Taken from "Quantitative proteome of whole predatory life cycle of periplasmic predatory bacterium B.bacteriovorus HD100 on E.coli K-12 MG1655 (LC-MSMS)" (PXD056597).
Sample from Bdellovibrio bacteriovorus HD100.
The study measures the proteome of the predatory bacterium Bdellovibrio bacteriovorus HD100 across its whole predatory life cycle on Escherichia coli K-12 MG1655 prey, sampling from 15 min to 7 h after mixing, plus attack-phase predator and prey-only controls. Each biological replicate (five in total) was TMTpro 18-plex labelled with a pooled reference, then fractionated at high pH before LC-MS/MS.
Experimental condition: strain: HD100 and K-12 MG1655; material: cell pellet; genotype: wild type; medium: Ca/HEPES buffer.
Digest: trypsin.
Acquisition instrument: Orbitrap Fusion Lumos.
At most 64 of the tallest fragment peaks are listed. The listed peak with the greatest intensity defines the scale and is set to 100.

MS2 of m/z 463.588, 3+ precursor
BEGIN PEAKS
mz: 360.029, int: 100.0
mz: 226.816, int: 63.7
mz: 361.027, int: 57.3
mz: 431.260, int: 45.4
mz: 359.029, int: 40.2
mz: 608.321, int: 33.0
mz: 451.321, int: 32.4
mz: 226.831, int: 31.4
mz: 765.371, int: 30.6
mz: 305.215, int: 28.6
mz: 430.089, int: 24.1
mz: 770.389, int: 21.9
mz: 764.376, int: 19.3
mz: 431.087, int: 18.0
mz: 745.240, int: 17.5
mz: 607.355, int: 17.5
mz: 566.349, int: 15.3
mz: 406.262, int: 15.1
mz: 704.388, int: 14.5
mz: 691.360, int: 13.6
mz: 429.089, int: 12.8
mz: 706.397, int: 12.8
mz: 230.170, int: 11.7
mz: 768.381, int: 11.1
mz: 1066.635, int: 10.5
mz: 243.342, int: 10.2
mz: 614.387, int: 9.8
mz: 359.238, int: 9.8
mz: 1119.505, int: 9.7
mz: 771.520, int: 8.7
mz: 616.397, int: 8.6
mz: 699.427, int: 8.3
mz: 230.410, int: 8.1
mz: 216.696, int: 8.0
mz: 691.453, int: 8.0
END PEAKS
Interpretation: [TMTpro]-TSDTNDK[TMTpro], fairly high
Matched intensity: 18%; Species: Bdellovibrio bacteriovorus
Matched peaks:
| m/z | ion |
|---|---|
| 305.215 | tag ion |
| 406.262 | b1 |
| 451.321 | y1 |
| 566.349 | y2 |
| 608.321 | b3 |
| 691.360 | b4-H2O |